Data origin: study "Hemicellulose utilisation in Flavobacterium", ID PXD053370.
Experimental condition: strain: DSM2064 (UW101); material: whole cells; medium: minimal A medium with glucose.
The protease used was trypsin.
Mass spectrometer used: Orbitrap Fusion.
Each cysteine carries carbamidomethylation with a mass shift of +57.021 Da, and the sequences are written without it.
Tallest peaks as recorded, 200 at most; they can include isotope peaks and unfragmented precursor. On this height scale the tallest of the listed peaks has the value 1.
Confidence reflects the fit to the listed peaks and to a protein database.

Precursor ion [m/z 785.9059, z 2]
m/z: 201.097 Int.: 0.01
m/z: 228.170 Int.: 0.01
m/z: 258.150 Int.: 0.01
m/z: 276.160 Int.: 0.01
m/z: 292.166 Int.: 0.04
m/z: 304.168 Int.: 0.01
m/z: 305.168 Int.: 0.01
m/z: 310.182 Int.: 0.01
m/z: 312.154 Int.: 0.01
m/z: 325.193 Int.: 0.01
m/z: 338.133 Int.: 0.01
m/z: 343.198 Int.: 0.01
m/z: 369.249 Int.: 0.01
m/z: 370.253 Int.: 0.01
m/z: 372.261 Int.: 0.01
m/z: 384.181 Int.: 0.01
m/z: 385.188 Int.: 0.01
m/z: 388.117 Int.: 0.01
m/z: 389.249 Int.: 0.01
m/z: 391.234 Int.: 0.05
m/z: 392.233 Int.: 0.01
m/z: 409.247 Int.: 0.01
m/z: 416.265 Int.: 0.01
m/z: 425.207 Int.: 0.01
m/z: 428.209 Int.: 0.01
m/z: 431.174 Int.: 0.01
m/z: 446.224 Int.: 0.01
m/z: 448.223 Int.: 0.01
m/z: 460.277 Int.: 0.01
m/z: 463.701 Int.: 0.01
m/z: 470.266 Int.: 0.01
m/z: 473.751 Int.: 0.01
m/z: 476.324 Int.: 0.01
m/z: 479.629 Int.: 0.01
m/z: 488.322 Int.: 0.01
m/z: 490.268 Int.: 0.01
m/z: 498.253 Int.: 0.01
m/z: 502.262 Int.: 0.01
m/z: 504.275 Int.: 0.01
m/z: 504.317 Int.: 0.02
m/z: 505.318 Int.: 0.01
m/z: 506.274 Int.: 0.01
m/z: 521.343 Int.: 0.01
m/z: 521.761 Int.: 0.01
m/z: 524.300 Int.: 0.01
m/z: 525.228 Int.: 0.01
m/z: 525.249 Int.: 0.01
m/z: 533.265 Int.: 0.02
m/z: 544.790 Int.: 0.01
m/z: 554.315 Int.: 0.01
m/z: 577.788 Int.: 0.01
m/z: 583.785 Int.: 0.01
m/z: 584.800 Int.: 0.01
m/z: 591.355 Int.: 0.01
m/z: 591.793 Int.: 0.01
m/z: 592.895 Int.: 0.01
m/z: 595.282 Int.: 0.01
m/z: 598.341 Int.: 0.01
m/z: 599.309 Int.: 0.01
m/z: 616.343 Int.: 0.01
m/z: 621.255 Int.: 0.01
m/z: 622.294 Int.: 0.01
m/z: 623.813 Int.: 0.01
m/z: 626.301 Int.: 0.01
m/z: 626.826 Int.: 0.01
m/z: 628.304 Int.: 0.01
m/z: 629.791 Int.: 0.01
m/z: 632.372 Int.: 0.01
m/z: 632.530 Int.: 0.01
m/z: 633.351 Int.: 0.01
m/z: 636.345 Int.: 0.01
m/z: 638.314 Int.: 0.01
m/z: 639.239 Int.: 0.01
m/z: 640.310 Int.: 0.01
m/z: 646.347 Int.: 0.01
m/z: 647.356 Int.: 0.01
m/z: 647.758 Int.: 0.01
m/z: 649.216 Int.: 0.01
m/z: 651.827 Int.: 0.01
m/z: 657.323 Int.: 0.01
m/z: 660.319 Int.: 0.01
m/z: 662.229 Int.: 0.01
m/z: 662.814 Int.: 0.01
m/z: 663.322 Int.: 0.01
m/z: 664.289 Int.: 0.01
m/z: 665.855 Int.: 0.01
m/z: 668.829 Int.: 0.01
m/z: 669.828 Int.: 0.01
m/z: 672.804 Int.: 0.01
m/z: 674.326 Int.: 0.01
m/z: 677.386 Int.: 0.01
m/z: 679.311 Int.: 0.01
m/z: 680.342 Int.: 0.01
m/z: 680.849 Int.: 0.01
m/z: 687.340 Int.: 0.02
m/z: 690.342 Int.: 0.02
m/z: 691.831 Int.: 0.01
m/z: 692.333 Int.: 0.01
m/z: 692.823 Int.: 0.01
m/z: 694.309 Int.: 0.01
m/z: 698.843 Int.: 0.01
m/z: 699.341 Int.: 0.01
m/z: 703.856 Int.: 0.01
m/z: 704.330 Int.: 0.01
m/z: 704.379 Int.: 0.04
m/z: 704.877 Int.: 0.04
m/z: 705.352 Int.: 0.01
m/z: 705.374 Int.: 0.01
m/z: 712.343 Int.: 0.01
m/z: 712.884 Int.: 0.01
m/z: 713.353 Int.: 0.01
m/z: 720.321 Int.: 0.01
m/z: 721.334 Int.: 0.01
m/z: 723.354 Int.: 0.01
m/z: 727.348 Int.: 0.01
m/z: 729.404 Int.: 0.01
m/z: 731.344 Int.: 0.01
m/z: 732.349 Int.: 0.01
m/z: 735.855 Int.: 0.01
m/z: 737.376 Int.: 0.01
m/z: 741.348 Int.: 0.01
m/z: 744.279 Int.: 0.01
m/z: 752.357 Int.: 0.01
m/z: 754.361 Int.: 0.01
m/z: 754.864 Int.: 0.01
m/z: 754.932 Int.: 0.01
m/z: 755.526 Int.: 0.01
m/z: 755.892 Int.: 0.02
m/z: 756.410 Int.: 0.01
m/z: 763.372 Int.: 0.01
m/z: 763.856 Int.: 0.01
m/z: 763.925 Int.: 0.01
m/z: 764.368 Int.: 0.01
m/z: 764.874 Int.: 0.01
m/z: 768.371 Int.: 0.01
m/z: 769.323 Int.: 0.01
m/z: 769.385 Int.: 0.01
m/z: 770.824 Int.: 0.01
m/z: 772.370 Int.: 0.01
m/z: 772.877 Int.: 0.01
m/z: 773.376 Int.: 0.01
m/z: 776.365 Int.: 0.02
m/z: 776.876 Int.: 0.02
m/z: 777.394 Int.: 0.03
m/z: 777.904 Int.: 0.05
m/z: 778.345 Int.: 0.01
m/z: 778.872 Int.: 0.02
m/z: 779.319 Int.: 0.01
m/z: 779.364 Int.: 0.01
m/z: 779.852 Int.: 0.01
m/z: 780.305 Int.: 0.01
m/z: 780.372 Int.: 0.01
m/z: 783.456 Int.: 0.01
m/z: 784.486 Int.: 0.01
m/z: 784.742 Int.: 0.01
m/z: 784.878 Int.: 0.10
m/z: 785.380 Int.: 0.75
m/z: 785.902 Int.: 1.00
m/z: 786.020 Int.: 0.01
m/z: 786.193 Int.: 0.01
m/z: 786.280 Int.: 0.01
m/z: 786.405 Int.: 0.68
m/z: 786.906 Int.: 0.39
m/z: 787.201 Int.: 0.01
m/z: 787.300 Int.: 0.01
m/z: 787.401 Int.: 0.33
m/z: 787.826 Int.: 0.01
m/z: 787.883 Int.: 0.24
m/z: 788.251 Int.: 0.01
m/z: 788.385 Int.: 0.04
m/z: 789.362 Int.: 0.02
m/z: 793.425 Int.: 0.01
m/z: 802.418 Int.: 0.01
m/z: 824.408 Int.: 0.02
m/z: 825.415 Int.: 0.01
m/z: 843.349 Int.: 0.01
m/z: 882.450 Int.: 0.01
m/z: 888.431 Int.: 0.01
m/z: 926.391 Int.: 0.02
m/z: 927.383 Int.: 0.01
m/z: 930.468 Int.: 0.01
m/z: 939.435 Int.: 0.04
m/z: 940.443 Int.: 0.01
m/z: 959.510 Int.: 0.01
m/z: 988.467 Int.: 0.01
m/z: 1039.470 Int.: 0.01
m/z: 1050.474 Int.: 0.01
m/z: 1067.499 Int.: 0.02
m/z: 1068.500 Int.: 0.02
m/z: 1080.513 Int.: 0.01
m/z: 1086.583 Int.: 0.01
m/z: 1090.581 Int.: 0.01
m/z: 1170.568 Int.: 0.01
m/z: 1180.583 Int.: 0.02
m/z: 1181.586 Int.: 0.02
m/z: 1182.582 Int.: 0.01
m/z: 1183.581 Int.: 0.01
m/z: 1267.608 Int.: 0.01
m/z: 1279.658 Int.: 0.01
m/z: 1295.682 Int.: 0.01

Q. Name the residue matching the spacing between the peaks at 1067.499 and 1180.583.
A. The spacing comes out at 113.084. That corresponds to leucine or isoleucine (L/I), residue mass 113.084.

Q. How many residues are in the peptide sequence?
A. Length: 13 residues.

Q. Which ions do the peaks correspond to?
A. y(2) (276.160) | b(2) (292.166) | b(3) (391.234) | b(3) isotope (392.233) | y(4) (460.277) | a(4) (476.324) | b(4) (504.317) | b(4) isotope (505.318) | y(9)-H2O(2+) (525.249) | b(10)(2+) (591.793) | b(5) (632.372) | b(12)-H2O(2+) (703.856) | y(12)(2+) (704.379) | y(12)(2+) isotope (704.877) | y(12)(2+) 2nd isotope (705.374) | b(6)-H2O (729.404) | y(6) (737.376) | parent-NH3(2+) (777.394) | y(7) (824.408) | y(7) isotope (825.415) | y(8) (939.435) | y(8) isotope (940.443) | y(9)-NH3 (1050.474) | y(9) (1067.499) | y(9) isotope (1068.500) | y(10) (1180.583) | y(10) isotope (1181.586) | y(10) 2nd isotope (1182.582) | y(10) 3rd isotope (1183.581) | y(11) (1279.658) | b(11) (1295.682)

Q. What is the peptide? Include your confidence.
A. YKVLQDSYNALEK
Probability correct: 99%